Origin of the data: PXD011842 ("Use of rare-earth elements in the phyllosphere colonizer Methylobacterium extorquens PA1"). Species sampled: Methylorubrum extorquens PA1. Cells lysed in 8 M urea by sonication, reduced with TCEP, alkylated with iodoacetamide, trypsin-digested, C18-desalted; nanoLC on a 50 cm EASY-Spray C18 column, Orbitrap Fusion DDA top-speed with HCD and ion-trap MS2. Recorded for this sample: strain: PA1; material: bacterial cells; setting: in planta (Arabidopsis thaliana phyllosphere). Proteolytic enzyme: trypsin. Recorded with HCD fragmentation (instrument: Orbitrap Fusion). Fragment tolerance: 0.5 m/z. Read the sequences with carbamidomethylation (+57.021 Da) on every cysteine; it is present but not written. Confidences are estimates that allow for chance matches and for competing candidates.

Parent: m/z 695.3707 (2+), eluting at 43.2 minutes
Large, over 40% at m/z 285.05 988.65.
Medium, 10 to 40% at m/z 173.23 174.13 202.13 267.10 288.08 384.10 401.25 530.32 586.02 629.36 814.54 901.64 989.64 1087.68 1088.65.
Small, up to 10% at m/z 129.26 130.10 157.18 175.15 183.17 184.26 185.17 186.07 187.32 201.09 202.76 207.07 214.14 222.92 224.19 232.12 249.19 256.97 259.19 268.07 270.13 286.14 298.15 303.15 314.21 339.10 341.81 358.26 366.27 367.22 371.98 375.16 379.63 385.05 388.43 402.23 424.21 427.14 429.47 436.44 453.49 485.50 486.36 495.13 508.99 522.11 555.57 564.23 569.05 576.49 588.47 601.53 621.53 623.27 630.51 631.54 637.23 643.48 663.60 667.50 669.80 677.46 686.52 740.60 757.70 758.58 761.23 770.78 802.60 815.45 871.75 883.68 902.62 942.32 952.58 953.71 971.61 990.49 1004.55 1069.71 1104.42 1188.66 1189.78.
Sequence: NSTVSSGQVEILR - confident, 99%
PTMs: none; Monoisotopic mass: 1388.7260 Da; Explained intensity: 63%; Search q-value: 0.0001; From protein: Hypoxanthine phosphoribosyltransferase (hpt, A0A2N9AQD2); Residues the ladder does not order: N1-S2, G7-Q8
What each peak is:
157.18: y1-H2O
175.15: y1
185.17: b2-NH3
202.13: b2
285.05: b3-H2O
288.08: y2
303.15: b3
384.10: b4-H2O
385.05: b4-H2O iso1
401.25: y3
402.23: b4
530.32: y4
586.02: y11-H2O 2+
629.36: y5
630.51: y5 iso1
814.54: y7
815.45: y7 iso1
901.64: y8
902.62: y8 iso1
988.65: y9
989.64: y9 iso1
1069.71: y10-H2O
1087.68: y10
1088.65: y10 iso1
1188.66: y11
1189.78: y11 iso1